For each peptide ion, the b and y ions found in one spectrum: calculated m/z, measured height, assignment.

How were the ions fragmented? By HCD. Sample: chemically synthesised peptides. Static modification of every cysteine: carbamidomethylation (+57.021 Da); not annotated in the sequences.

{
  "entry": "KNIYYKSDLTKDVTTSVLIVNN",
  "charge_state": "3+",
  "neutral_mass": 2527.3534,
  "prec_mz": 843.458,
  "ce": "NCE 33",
  "peaks": [[133.061, 509, "y1"], [243.145, 90, "b2"], [247.104, 999, "y2"], [346.172, 280, "y3"], [356.229, 190, "b3"], [459.256, 40, "y4"], [506.759, 30, "b8++"], [519.293, 160, "b4"], [613.824, 30, "b10++"], [677.872, 40, "b11++"], [682.356, 170, "b5"], [735.385, 90, "b12++"], [784.920, 110, "b13++"], [810.451, 130, "b6"], [835.443, 160, "b14++"], [885.967, 70, "b15++"], [897.483, 70, "b7"], [929.483, 240, "b16++"], [979.017, 350, "b17++"], [1012.510, 80, "b8"], [1035.560, 320, "b18++"], [1092.102, 70, "b19++"], [1125.594, 80, "b9"], [1226.642, 70, "b10"]]
}

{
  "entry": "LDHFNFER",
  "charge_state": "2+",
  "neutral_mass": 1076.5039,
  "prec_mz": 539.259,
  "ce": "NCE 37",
  "peaks": [[175.119, 310, "y1"], [229.118, 20, "b2"], [304.162, 40, "y2"], [366.177, 180, "b3"], [425.204, 380, "y6++"], [451.230, 100, "y3"], [482.717, 90, "y7++"], [513.246, 20, "b4"], [565.273, 519, "y4"], [627.289, 20, "b5"], [712.341, 999, "y5"], [849.400, 140, "y6"], [964.427, 60, "y7"]]
}

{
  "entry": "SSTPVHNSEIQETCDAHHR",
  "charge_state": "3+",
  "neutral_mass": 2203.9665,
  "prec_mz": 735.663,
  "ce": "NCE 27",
  "peaks": [[175.119, 206, "y1"], [260.641, 127, "y4++"], [312.178, 301, "y2"], [448.693, 174, "y7++"], [449.237, 111, "y3"], [520.274, 222, "y4"], [577.244, 95, "y9++"], [609.299, 111, "b6"], [633.786, 159, "y10++"], [635.301, 127, "y5"], [655.305, 111, "b12++"], [741.823, 111, "y12++"], [795.331, 286, "y6"], [798.845, 270, "y13++"], [867.374, 618, "y14++"], [896.379, 301, "y7"], [916.908, 127, "y15++"], [939.417, 286, "b9"], [947.405, 111, "b17++"], [965.435, 999, "y16++"], [1015.935, 143, "b18++"], [1025.422, 365, "y8"], [1052.501, 159, "b10"], [1410.650, 95, "b13"]]
}

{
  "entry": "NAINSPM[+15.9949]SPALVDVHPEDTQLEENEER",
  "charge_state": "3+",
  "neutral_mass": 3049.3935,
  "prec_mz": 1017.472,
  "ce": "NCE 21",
  "peaks": [[186.087, 261, "b2"], [299.171, 652, "b3"], [413.214, 217, "b4"], [500.246, 391, "b5"], [813.356, 43, "y13++"], [862.890, 174, "y14++"], [918.416, 261, "y7"], [920.403, 130, "y15++"], [969.937, 87, "y16++"], [1026.479, 43, "y17++"], [1110.524, 217, "y19++"], [1154.040, 130, "y20++"], [1276.084, 999, "y22++"], [1319.600, 391, "y23++"], [1376.622, 739, "y24++"], [1488.645, 87, "y12"]]
}

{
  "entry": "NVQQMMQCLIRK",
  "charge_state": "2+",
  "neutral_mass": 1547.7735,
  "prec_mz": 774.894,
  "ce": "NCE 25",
  "peaks": [[147.113, 60, "y1"], [214.119, 310, "b2"], [303.214, 340, "y2"], [342.177, 240, "b3"], [416.298, 110, "y3"], [470.236, 190, "b4"], [529.382, 70, "y4"], [601.276, 160, "b5"], [604.309, 80, "y9++"], [668.338, 999, "y10++"], [689.413, 180, "y5"], [701.841, 130, "b11++"], [717.873, 210, "y11++"], [732.317, 40, "b6"], [817.471, 220, "y6"], [860.375, 50, "b7"], [948.512, 390, "y7"], [1020.406, 30, "b8"], [1079.552, 400, "y8"], [1133.490, 50, "b9"], [1207.611, 460, "y9"], [1246.574, 60, "b10"], [1335.669, 340, "y10"], [1402.675, 20, "b11"]]
}

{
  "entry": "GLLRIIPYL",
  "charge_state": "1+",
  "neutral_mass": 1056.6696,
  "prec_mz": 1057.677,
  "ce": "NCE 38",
  "peaks": [[171.113, 215, "b2"], [284.197, 419, "b3"], [295.165, 183, "y2"], [392.218, 354, "y3"], [440.298, 999, "b4"], [505.302, 75, "y4"], [553.382, 226, "b5"], [666.466, 226, "b6"], [774.487, 64, "y6"], [887.571, 32, "y7"], [926.582, 32, "b8"]]
}

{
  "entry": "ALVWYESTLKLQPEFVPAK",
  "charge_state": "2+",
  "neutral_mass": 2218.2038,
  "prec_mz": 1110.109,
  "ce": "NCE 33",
  "peaks": [[147.113, 150, "y1"], [185.128, 170, "b2"], [218.150, 110, "y2"], [284.197, 200, "b3"], [315.203, 999, "y3"], [414.271, 100, "y4"], [470.276, 110, "b4"], [561.340, 40, "y5"], [633.340, 60, "b5"], [729.422, 20, "y13++"], [762.382, 70, "b6"], [787.435, 230, "y7"], [793.943, 10, "y14++"], [849.414, 20, "b7"], [875.475, 50, "y15++"], [915.493, 50, "y8"], [950.462, 20, "b8"], [968.514, 60, "y16++"], [1018.049, 30, "y17++"], [1028.578, 90, "y9"], [1063.546, 20, "b9"], [1156.672, 90, "y10"], [1269.757, 50, "y11"], [1304.725, 70, "b11"], [1370.804, 30, "y12"], [1432.783, 90, "b12"], [1457.836, 60, "y13"], [1586.879, 40, "y14"], [1749.942, 20, "y15"], [1905.016, 10, "b16"]]
}

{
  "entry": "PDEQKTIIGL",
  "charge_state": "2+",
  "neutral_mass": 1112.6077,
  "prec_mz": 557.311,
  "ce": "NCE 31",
  "peaks": [[132.102, 450, "y1"], [189.123, 999, "y2"], [213.087, 549, "b2"], [302.207, 300, "y3"], [342.130, 280, "b3"], [406.711, 230, "b7++"], [463.253, 260, "b8++"], [470.188, 480, "b4"], [598.283, 370, "b5"], [644.434, 210, "y6"], [699.331, 380, "b6"], [812.415, 739, "b7"], [901.535, 260, "y8"], [925.499, 390, "b8"], [1016.562, 280, "y9"]]
}

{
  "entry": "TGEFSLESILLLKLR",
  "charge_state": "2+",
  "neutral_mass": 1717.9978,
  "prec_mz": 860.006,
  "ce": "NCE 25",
  "peaks": [[159.076, 160, "b2"], [175.119, 310, "y1"], [288.119, 649, "b3"], [288.203, 440, "y2"], [416.298, 709, "y3"], [435.187, 280, "b4"], [522.219, 220, "b5"], [529.382, 500, "y4"], [599.400, 70, "y10++"], [635.304, 260, "b6"], [642.466, 549, "y5"], [642.916, 230, "y11++"], [716.450, 739, "y12++"], [755.550, 809, "y6"], [764.346, 270, "b7"], [780.972, 250, "y13++"], [809.482, 140, "y14++"], [868.634, 300, "y7"], [955.666, 959, "y8"], [964.462, 90, "b9"], [1077.546, 140, "b10"], [1084.709, 999, "y9"], [1190.630, 130, "b11"], [1197.793, 470, "y10"], [1284.825, 549, "y11"], [1303.714, 70, "b12"], [1431.893, 190, "y12"]]
}

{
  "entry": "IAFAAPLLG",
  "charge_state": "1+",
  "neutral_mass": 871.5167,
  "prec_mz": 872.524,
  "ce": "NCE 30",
  "peaks": [[185.128, 60, "b2"], [189.123, 90, "y2"], [302.207, 80, "y3"], [332.197, 200, "b3"], [399.260, 999, "y4"], [403.234, 210, "b4"], [470.297, 140, "y5"], [474.271, 210, "b5"], [571.324, 120, "b6"], [684.408, 140, "b7"]]
}

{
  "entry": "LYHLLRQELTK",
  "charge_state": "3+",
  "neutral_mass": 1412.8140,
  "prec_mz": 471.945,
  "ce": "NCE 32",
  "peaks": [[147.113, 230, "y1"], [248.160, 160, "y2"], [277.155, 60, "b2"], [361.245, 50, "y3"], [387.727, 40, "y6++"], [398.745, 20, "b6++"], [414.214, 230, "b3"], [444.269, 120, "y7++"], [462.774, 10, "b7++"], [500.811, 340, "y8++"], [527.298, 270, "b4"], [569.341, 999, "y9++"], [583.838, 50, "b9++"], [640.382, 100, "b5"], [650.872, 360, "y10++"], [774.447, 130, "y6"], [887.531, 140, "y7"], [1000.615, 180, "y8"], [1053.584, 70, "b8"]]
}

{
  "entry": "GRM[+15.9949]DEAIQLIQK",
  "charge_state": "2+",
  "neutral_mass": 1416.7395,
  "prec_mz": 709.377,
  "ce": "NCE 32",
  "peaks": [[147.113, 545, "y1"], [214.130, 68, "b2"], [275.171, 919, "y2"], [338.640, 68, "b6++"], [388.255, 477, "y3"], [395.182, 295, "b7++"], [459.211, 840, "b8++"], [476.192, 159, "b4"], [501.340, 250, "y4"], [515.753, 568, "b9++"], [572.295, 34, "b10++"], [605.235, 91, "b5"], [629.398, 148, "y5"], [636.324, 23, "b11++"], [676.272, 363, "b6"], [742.482, 34, "y6"], [789.356, 454, "b7"], [813.519, 79, "y7"], [917.415, 999, "b8"], [942.562, 114, "y8"], [1030.499, 976, "b9"], [1057.589, 23, "y9"], [1143.583, 749, "b10"], [1204.624, 23, "y10"], [1271.641, 204, "b11"]]
}